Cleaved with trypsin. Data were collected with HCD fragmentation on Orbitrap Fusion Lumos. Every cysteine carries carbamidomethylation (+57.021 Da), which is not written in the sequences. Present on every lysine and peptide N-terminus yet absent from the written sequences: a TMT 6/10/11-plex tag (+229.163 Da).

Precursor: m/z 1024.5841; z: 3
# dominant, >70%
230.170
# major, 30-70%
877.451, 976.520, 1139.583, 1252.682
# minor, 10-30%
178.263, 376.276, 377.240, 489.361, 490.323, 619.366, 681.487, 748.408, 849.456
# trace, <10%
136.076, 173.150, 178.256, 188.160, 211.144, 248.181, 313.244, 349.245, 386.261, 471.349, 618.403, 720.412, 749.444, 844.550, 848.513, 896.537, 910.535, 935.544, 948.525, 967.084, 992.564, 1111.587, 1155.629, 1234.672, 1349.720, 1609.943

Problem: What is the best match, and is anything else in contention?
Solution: FLEEEVYPLLKPYGSVMELK
Certainty: confident

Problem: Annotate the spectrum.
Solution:
- 376.276: y(1)
- 489.361: y(2)
- 618.403: y(3)
- 749.444: y(4)
- 848.513: y(5)
- 935.544: y(6)
- 992.564: y(7)
- 1155.629: y(8)
- 1252.682: y(9)
- 1609.943: y(10)
- 967.084: y(13)(2+)
- 377.240: b(1)
- 490.323: b(2)
- 619.366: b(3)
- 748.408: b(4)
- 877.451: b(5)
- 976.520: b(6)
- 1139.583: b(7)
- 1349.720: b(9)
- 910.535: b(11)(2+)
- 471.349: y(2)-18
- 1234.672: y(9)-18
- 349.245: a(1)
- 720.412: a(4)
- 849.456: a(5)
- 948.525: a(6)
- 1111.587: a(7)
- 211.144: int PL
- 681.487: int PLLK
- 136.076: imm. Y
- 230.170: whole tag

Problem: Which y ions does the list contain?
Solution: y1, y2, y3, y4, y5, y6, y7, y8, y9, y10 and y13.

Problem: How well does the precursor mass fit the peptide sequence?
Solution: Referenced to the computed m/z of 1024.5830, the error is +1.0 ppm.